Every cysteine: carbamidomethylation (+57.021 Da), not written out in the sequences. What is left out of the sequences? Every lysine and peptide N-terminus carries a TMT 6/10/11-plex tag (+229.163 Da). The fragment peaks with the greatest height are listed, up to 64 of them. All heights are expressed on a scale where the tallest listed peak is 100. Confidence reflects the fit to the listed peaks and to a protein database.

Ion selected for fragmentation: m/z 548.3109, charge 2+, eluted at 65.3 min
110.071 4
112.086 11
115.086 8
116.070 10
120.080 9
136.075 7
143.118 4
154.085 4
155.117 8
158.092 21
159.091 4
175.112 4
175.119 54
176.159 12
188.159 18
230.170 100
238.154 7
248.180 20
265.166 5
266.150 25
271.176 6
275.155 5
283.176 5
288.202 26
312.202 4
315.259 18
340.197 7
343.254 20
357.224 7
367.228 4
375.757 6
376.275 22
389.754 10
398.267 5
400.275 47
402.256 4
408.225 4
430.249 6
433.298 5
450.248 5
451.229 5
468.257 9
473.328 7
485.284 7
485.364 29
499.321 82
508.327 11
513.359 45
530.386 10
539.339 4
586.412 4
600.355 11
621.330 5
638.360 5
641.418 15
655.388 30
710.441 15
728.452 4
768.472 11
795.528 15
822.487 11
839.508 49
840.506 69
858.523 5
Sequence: LGLQS(+79.97)LR (prob. 99%)
PTMs: phosphorylation on S5 | Formula: C42[13C]4H84N12[15N]O15P | Theoretical neutral mass: 1094.6052 Da | Precursor mass error: +1.9 ppm | Explained intensity: 53% | Bonds covered: 6 of 6 | From protein: ADP-ribosylation factor 4 (ARF4, P18085) | Protein's organism: Homo sapiens | Observed mass: 1094.607 Da
Ions assigned:
110.071 4 ?
112.086 11 immonium R-NH3
115.086 8 ?
116.070 10 ?
120.080 9 ?
136.075 7 ?
143.118 4 ?
154.085 4 ?
155.117 8 ?
158.092 21 y1-NH3
159.091 4 ?
175.112 4 ?
175.119 54 y1
176.159 12 ?
188.159 18 ?
230.170 100 whole tag
238.154 7 ?
248.180 20 ?
265.166 5 ?
266.150 25 ?
271.176 6 y2-NH3
275.155 5 ?
283.176 5 ?
288.202 26 y2
312.202 4 ?
315.259 18 a1
340.197 7 ?
343.254 20 b1
357.224 7 y3-H3PO4
367.228 4 ?
375.757 6 ?
376.275 22 ?
389.754 10 ?
398.267 5 ?
400.275 47 b2
402.256 4 ?
408.225 4 ?
430.249 6 ?
433.298 5 ?
450.248 5 ?
451.229 5 ?
468.257 9 ?
473.328 7 ?
485.284 7 y4-H3PO4
485.364 29 a3
499.321 82 precursor-H3PO4^2
508.327 11 ?
513.359 45 b3
530.386 10 ?
539.339 4 ?
586.412 4 ?
600.355 11 ?
621.330 5 ?
638.360 5 ?
641.418 15 b4
655.388 30 y6-H3PO4
710.441 15 b5-H3PO4
728.452 4 ?
768.472 11 ?
795.528 15 ?
822.487 11 ?
839.508 49 ?
840.506 69 ?
858.523 5 ?

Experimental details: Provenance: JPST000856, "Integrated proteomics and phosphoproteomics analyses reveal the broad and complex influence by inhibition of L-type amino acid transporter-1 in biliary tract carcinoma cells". Derived from Homo sapiens. Sample details: strain: KKU-213; material: biliary tract cancer cells; extract: IMAC phosphopeptide enrichment. The peptides result from digestion with trypsin. MS/MS acquired on Q Exactive.